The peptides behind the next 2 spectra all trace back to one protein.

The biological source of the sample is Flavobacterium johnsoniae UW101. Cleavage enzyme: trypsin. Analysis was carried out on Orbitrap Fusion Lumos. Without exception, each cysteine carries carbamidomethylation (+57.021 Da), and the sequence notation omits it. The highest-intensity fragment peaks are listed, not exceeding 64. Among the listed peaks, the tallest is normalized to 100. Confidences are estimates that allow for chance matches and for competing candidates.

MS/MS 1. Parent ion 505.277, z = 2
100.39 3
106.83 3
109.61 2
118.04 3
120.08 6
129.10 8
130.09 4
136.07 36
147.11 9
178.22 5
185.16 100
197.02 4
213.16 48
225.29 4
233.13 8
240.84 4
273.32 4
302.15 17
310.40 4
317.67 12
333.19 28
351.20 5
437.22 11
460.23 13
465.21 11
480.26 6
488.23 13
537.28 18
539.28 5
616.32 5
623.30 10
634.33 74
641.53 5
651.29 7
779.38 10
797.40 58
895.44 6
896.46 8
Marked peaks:
| m/z | ion |
|---|---|
| 147.11 | y1 |
| 333.19 | y2 |
| 480.26 | y3 |
| 537.28 | y4 |
| 634.33 | y5 |
| 317.67 | y5(2+) |
| 797.40 | y6 |
| 896.46 | y7 |
| 213.16 | b2 |
| 129.10 | y1-18 |
| 130.09 | y1-17 |
| 185.16 | a2 |
| 302.15 | internal PGF |
| 465.21 | internal YPGF |
| 488.23 | internal PGFW |
| 120.08 | imm. F |
| 136.07 | imm. Y |
What it could be:
  IVYPGFWK: 99%

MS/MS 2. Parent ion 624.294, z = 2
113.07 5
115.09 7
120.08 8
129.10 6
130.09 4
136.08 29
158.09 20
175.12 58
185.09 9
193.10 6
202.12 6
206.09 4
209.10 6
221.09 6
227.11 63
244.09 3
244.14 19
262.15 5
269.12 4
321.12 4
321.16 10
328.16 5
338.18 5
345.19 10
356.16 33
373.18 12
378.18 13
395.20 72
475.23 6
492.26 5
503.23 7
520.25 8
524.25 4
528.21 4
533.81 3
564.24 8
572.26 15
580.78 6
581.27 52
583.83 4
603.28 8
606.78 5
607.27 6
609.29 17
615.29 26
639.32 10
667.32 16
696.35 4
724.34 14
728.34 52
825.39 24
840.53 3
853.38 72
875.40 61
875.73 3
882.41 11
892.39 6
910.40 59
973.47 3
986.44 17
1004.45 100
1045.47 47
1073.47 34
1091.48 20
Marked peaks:
| m/z | ion |
|---|---|
| 175.12 | y1 |
| 338.18 | y2 |
| 395.20 | y3 |
| 524.25 | y4 |
| 581.27 | y5 |
| 728.34 | y6 |
| 875.40 | y7 |
| 1004.45 | y8 |
| 580.78 | y9(2+) |
| 244.14 | b2 |
| 373.18 | b3 |
| 520.25 | b4 |
| 667.32 | b5 |
| 724.34 | b6 |
| 853.38 | b7 |
| 910.40 | b8 |
| 1073.47 | b9 |
| 158.09 | y1-17 |
| 321.16 | y2-17 |
| 378.18 | y3-17 |
| 564.24 | y5-17 |
| 986.44 | y8-18 |
| 572.26 | y9-17(2+) |
| 227.11 | b2-17 |
| 356.16 | b3-17 |
| 503.23 | b4-17 |
| 892.39 | b8-18 |
| 345.19 | a3 |
| 492.26 | a4 |
| 639.32 | a5 |
| 696.35 | a6 |
| 825.39 | a7 |
| 882.41 | a8 |
| 1045.47 | a9 |
| 615.29 | p-18(2+) |
| 193.10 | internal GY-28 |
| 221.09 | internal GY |
| 244.09 | internal GEG |
| 120.08 | imm. F |
| 136.08 | imm. Y |
What it could be:
  SREFFGEGYR: 99%

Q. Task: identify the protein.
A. RagB/SusD domain protein (Fjoh_3881, A5FD24).

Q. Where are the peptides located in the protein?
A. IVYPGFWK (463-470), SREFFGEGYR (569-578).

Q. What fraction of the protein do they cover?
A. Together they cover 18 out of 646 residues (3%).